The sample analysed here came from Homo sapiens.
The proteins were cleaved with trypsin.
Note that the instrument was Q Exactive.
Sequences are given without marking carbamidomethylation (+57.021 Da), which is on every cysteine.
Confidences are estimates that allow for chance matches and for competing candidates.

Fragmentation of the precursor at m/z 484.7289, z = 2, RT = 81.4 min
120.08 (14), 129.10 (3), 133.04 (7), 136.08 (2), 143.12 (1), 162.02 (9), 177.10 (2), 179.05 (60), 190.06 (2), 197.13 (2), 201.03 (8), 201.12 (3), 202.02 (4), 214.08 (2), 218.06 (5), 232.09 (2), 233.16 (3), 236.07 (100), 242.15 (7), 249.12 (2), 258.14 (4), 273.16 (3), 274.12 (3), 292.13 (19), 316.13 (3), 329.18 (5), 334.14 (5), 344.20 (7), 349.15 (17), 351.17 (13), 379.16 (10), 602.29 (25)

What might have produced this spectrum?
AGLSSGFIGC (prob. 0.99)

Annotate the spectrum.
120.08: imm(F)
133.04: imm(C(cam))
179.05: y1
201.12: int(LS)
214.08: int(SSG-H2O)
218.06: y2-H2O
232.09: int(SSG)
236.07: y2
242.15: b3
258.14: int(GLS)
274.12: int(SGF-H2O)
292.13: int(SGF)
329.18: b4
349.15: y3
379.16: int(SSGF)
602.29: b7-H2O

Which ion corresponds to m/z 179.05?
Ion: y1. m/z: 179.05. Corresponds to the last residue (C), charge 1+.

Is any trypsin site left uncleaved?
The peptide contains none.